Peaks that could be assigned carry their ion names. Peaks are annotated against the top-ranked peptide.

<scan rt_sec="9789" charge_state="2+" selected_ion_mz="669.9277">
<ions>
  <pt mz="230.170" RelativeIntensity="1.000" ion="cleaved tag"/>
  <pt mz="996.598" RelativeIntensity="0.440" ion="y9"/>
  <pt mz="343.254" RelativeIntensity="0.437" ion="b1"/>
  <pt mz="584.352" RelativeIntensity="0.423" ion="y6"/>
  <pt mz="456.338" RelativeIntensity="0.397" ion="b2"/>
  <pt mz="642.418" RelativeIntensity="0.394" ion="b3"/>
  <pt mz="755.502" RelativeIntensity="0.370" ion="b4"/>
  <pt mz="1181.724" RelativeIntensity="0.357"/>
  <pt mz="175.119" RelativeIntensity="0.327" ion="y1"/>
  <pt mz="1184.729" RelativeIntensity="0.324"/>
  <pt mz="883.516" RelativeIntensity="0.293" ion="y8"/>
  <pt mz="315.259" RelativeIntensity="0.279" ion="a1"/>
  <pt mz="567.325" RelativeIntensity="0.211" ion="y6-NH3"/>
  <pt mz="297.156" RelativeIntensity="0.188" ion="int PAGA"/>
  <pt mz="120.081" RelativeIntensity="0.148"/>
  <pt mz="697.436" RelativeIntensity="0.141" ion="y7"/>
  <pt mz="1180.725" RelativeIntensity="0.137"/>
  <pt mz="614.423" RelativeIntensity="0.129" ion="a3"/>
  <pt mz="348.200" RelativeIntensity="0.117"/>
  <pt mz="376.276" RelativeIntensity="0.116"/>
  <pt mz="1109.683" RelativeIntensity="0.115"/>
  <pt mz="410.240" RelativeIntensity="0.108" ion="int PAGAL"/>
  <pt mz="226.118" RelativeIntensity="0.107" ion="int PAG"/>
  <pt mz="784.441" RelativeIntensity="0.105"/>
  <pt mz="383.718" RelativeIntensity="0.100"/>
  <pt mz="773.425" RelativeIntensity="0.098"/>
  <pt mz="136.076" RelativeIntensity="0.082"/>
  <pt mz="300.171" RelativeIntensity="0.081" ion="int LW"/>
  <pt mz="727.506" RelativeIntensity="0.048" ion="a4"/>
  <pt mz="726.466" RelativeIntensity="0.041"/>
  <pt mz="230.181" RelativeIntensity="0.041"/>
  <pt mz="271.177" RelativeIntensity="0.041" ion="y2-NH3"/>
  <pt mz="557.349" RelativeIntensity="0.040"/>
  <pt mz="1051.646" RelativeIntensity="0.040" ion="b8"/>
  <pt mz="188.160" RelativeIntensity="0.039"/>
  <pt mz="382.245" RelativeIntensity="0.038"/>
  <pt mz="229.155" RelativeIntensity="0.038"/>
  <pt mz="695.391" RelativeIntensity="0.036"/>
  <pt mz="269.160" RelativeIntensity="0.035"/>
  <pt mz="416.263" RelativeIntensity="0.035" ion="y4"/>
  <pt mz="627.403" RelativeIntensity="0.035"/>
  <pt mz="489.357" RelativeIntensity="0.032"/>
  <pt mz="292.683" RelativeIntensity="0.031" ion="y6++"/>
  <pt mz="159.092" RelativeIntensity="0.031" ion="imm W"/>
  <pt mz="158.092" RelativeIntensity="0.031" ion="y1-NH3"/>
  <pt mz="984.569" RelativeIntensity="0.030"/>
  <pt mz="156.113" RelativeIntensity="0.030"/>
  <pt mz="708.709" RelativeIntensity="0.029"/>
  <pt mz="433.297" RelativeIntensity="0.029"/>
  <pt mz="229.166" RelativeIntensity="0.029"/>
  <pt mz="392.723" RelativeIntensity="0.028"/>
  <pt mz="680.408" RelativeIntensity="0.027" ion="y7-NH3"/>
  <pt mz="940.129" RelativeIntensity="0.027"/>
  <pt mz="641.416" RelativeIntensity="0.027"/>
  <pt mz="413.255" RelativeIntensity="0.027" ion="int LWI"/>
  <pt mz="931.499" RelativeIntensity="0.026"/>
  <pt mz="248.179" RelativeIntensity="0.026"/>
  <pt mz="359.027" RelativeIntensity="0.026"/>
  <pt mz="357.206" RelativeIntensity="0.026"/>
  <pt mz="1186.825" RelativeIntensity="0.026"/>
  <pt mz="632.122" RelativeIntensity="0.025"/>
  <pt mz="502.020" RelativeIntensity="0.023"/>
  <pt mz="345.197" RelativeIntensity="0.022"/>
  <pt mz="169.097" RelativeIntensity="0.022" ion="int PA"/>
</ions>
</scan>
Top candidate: (tmt)-ILWIPAGALR, high
PTMs: a TMT 6/10/11-plex tag on the N-terminus
Elemental formula: C62[13C]4H108N15[15N]O13
Precursor error: +1.7 ppm
Matched intensity: 69%
Cleavages seen: 7 of 9
Protein match: ADAMTS-like protein 4 (ADAMTSL4, Q6UY14)
Organism: Homo sapiens

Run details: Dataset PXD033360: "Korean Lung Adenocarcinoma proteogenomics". This one is from Homo sapiens. Sample details: material: lung tissue; clinical group: never-smoker lung adenocarcinoma without EGFR or ALK alteration; extract: tryptic peptides, high-pH reversed-phase fraction, global proteome; fraction: 12. Protein cleavage by trypsin. The fragmentation method was HCD, and the measurements were made on Q Exactive.